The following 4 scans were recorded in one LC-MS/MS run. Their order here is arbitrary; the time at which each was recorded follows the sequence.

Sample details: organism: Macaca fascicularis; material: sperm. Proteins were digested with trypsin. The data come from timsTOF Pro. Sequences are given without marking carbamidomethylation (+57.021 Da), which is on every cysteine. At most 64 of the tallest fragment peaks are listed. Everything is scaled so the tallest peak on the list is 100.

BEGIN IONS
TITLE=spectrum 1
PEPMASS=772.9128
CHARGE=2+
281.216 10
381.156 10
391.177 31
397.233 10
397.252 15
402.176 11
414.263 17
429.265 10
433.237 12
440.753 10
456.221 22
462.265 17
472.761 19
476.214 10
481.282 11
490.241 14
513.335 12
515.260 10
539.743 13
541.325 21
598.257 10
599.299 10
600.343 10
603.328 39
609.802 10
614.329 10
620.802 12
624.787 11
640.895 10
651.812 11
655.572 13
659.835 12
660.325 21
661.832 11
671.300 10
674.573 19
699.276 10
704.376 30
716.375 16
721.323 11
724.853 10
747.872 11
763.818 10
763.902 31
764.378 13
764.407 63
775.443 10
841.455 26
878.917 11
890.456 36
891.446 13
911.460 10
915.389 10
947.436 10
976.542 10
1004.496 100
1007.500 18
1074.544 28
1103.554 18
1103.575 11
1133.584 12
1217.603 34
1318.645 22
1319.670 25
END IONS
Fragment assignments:
mz,ion
391.177,y3
402.176,int NWT
490.241,y4
513.335,a5
515.260,int NWTL
541.325,b5
603.328,y5
659.835,y11^2+
704.376,y6
716.375,y12^2+
763.902,p-H2O^2+
764.407,p-NH3^2+
841.455,b7
890.456,y7
1004.496,y8
1103.575,y9
1217.603,y10
1318.645,y11
Match: ILTNVNWTLVEDK 99%
Recorded at 52.5 min

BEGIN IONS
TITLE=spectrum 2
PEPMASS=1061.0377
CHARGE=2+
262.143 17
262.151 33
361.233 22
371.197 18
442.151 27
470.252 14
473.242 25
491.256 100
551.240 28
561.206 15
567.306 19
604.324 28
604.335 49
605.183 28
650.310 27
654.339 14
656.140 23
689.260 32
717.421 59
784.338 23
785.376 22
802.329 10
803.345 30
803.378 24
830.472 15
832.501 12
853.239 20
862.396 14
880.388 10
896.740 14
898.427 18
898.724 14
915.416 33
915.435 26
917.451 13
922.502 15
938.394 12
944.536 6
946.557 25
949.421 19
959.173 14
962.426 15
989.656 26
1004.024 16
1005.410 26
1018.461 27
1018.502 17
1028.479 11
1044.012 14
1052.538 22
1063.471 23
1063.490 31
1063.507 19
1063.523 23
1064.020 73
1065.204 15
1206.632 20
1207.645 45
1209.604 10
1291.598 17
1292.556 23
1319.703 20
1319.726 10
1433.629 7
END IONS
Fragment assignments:
mz,ion
262.151,y2
442.151,b4-H2O
473.242,y4-H2O
491.256,y4
561.206,b5
604.335,y5
689.260,b6
717.421,y6
784.338,b7-H2O
898.427,b8-NH3
915.435,b8
944.536,y8
1052.538,p-NH3^2+
1206.632,y10
1291.598,b11
1319.726,y11
Match: DQSETQLLFDNILLTQSR 99%
Recorded at 77.7 min

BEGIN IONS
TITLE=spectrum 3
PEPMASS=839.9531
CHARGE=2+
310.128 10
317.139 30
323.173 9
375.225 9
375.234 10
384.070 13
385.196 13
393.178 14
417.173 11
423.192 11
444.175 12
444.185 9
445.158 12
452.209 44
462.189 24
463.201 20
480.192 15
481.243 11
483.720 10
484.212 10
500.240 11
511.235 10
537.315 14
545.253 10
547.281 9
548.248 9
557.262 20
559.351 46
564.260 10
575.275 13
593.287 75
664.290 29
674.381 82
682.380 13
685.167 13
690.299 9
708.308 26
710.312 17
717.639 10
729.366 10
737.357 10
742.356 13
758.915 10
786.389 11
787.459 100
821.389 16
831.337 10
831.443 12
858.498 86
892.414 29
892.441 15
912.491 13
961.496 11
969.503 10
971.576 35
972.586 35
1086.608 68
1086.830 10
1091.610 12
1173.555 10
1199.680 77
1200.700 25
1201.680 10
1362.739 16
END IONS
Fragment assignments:
mz,ion
317.139,b4
375.234,y3
462.189,b5-H2O
559.351,y5
575.275,b6-H2O
593.287,b6
674.381,y6
690.299,b7-H2O
708.308,b7
758.915,y14-H2O^2+
787.459,y7
821.389,b8
831.443,p-NH3^2+
858.498,y8
892.441,b9
971.576,y9
972.586,y9 iso1
1086.608,y10
1173.555,b12-H2O
1199.680,y11
1362.739,y12
Match: GSTAYLDIALDALSIR 90%
Recorded at 80.2 min

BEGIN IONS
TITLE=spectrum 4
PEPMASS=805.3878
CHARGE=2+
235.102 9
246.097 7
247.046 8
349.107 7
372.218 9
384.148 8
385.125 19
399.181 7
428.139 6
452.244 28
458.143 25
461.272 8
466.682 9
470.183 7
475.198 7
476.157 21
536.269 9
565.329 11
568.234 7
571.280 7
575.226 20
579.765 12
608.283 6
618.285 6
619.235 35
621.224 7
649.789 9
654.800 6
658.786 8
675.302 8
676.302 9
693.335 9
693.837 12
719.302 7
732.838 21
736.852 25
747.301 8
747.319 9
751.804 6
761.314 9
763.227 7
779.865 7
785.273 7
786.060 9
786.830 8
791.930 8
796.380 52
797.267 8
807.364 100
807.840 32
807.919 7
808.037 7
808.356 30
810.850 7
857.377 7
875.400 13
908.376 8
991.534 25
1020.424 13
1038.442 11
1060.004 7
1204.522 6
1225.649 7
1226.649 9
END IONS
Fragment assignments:
mz,ion
385.125,b3
452.244,y4
466.682,b8^2+
565.329,y5
579.765,b10^2+
608.283,b11^2+
619.235,b5
649.789,b12-H2O^2+
693.335,y12^2+
693.837,y12^2+ iso1
736.852,y13^2+
796.380,p-H2O^2+
991.534,y9
1225.649,y11
1226.649,y11 iso1
Match: HSCPHPSEILGTFK 99%
Recorded at 19.6 min